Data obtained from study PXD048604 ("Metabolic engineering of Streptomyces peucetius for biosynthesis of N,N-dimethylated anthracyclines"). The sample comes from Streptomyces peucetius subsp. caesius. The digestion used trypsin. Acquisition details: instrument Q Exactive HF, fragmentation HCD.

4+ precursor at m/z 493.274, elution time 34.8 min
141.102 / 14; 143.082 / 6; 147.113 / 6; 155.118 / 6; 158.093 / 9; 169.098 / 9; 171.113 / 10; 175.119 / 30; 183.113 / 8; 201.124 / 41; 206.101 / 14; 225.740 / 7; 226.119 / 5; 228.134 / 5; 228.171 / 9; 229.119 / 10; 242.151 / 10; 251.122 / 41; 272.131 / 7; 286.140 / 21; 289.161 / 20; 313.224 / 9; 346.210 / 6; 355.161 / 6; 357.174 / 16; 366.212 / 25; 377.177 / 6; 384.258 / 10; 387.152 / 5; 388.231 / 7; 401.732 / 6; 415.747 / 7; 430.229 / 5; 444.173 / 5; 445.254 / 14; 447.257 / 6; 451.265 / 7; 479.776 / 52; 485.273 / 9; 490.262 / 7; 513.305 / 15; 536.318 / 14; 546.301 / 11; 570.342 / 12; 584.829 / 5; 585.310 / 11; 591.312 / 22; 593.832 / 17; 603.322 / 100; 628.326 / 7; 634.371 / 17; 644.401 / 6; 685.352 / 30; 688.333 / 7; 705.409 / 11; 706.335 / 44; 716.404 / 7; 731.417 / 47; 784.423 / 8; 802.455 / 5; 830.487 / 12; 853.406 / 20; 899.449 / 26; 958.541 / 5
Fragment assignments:
- y7, 603.322
- y11²⁺, 479.776
- y8, 731.417
- internal DL-CO, 201.124
- b7, 685.352
- y1, 175.119
- b9, 899.449
- y8²⁺, 366.212
- internal DLG, 286.140
- y3, 289.161
- y13²⁺, 593.832
- b5, 513.305
- y12²⁺, 536.318
- y5, 445.254
- y9, 830.487
- y7-H2O, 585.310
- y6, 546.301
- b4, 384.258
- internal LG, 171.113
- internal LGA, 242.151
- internal DL, 229.119
- b3, 313.224
- internal VK, 228.171
- y1-NH3, 158.093
- b8, 784.423
- y4, 388.231
- y10²⁺, 451.265
- y9²⁺, 415.747
- b6, 628.326
- internal AA, 143.082
- internal AAEN[+0.9840], 387.152
- y13-H2O²⁺, 584.829
- y11, 958.541
- internal GAV, 228.134
Peptide call: KLAAEN[+0.9840]GVDLGAVKGTGVGGR
Probability: 0.98
Calculated mass: 1969.0593 Da | Matched intensity: 64% | Bond coverage: 17 of 20 | Neutral mass: 1969.067 Da | Order not shown by the fragments: K1-A3